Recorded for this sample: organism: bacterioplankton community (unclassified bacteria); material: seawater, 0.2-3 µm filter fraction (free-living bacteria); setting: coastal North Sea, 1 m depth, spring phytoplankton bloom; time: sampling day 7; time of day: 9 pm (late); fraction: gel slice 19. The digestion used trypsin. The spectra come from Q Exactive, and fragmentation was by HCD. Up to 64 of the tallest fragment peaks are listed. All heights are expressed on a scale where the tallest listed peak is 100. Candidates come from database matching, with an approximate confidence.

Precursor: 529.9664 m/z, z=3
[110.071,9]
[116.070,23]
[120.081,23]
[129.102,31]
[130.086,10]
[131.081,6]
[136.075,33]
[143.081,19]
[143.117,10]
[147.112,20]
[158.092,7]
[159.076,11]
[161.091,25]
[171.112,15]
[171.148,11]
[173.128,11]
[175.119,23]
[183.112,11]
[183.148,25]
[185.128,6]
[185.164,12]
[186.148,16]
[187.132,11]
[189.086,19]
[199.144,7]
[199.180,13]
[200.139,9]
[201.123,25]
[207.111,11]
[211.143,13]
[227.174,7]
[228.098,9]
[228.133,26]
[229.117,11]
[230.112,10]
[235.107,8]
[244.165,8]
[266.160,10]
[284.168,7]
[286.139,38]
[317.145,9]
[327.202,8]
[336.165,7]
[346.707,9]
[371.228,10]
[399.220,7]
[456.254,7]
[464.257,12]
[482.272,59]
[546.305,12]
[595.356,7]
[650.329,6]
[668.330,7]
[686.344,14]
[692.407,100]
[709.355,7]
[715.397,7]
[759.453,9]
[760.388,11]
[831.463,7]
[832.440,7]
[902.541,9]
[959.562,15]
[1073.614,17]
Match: STGAVVNGPIPLPTHK - 0.99
Explained intensity: 48%
Bond coverage: 10 of 15
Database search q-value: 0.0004
Stretches of unproven order: S1-T2, G3-A4, P9-I10, P13-T14
What each peak is: 110.071: imm. H, 129.102: y1-H2O, 130.086: y1-NH3, 147.112: y1, 161.091: a2, 189.086: b2, 228.098: b3-H2O, 228.133: int. GAV, 230.112: int. TGA, 266.160: y2-H2O, 284.168: y2, 317.145: b4, 327.202: int. GAVV, 336.165: int. PTH, 346.707: y6^2+, 464.257: y4-H2O, 482.272: y4, 546.305: int. PLPTH, 595.356: y5, 668.330: b8-H2O, 686.344: b8, 692.407: y6, 902.541: y8, 959.562: y9, 1073.614: y10